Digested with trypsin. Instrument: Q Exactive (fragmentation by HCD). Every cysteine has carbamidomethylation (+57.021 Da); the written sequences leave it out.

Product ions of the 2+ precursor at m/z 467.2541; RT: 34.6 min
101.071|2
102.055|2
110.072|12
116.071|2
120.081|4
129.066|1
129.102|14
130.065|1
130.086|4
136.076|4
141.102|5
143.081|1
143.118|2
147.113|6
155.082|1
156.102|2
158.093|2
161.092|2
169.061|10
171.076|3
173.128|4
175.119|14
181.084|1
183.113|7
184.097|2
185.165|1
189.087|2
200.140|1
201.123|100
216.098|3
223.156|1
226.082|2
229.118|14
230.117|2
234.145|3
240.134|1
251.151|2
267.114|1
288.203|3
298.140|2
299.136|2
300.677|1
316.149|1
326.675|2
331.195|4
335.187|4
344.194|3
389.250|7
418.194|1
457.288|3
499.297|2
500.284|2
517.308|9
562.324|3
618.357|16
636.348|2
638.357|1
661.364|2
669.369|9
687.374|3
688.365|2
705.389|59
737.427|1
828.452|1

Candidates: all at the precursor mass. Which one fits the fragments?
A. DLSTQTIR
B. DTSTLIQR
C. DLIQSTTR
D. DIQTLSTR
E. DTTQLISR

Best fit: A
Matching b and y ions: 8 for A, 1 for B, 3 for C, 3 for D and 1 for E.

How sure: near certain
Assignments:
* 101.071 = Q immonium
* 158.093 = y1-NH3
* 161.092 = internal ST-CO
* 171.076 = internal ST-H2O
* 175.119 = y1
* 189.087 = internal ST
* 201.123 = a2
* 229.118 = b2
* 288.203 = y2
* 298.140 = b3-H2O
* 300.677 = y5-H2O^2
* 316.149 = b3
* 344.194 = y6-H2O^2
* 389.250 = y3
* 418.194 = internal STQT
* 499.297 = y4-H2O
* 500.284 = y4-NH3
* 517.308 = y4
* 618.357 = y5
* 687.374 = y6-H2O
* 688.365 = y6-NH3
* 705.389 = y6